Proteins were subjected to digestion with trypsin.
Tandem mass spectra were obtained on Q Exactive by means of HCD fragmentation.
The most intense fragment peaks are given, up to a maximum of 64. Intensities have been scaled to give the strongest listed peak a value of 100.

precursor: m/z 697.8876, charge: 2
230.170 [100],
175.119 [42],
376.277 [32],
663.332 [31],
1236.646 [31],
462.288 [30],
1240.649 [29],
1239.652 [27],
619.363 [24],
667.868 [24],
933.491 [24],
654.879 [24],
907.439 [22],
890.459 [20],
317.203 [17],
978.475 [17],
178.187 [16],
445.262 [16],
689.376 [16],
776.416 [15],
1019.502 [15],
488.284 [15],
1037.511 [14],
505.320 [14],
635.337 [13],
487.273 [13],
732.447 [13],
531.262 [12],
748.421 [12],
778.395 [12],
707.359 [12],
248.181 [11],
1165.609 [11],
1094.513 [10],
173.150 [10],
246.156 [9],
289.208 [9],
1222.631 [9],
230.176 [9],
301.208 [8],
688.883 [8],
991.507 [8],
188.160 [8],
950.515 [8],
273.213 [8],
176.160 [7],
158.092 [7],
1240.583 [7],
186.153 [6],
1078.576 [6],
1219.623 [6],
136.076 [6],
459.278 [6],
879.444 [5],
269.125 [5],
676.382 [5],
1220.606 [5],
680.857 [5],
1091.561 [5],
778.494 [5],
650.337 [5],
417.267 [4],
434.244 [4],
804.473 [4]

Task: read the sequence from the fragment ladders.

A precursor at m/z 697.8876 with charge 2+ means a neutral mass of 1393.761 Da.

y series, C-terminal residue first, counted from water plus a proton (19.018):
y1 376.277: +357.259 = K(+229.16)
y2 505.320: +129.043 = E
y3 619.363: +114.043 = N
y4 732.447: +113.084 = L/I
y(n) 950.515: +218.068 = possibly A + M(+15.99), or M + S
y(n) 1078.576: +128.061 = Q
The last y ion falls 316.19 short of MH+, which corresponds to S with the terminal +229.16

b-ion ladder, read starting at the N-terminus, from a single proton (1.007):
b1 317.203: +316.196 = S with the terminal +229.16
b2 445.262: +128.059 = Q
b(n) 663.332: +218.070 = possibly A + M(+15.99), or M + S
b(n) 776.416: +113.084 = L/I
b(n) 890.459: +114.043 = N
b(n) 1019.502: +129.043 = E
MH+ minus water minus the last b ion: 357.26 = K(+229.16)

That gives (+229.16)-SQ{218.070}LNEK(+229.16); these steps do not settle the rest. Read L as L or I.

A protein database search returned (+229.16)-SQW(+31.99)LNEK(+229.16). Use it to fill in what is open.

218.070 = W(+31.99) (calculated 218.069)
Calculated mass 1393.761 Da; observed 1393.761 Da.

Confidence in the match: probable
Explained peaks:
| m/z | ion |
|---|---|
| 230.170 | cleaved tag |
| 376.277 | y1 |
| 663.332 | b3 |
| 619.363 | y3 |
| 933.491 | y5-NH3 |
| 890.459 | b5 |
| 317.203 | b1 |
| 445.262 | b2 |
| 689.376 | precursor-NH3^2 |
| 776.416 | b4 |
| 1019.502 | b6 |
| 505.320 | y2 |
| 635.337 | a3 |
| 732.447 | y4 |
| 748.421 | a4 |
| 289.208 | a1 |
| 688.883 | precursor-H2O^2 |
| 991.507 | a6 |
| 950.515 | y5 |
| 1078.576 | y6 |
| 417.267 | a2 |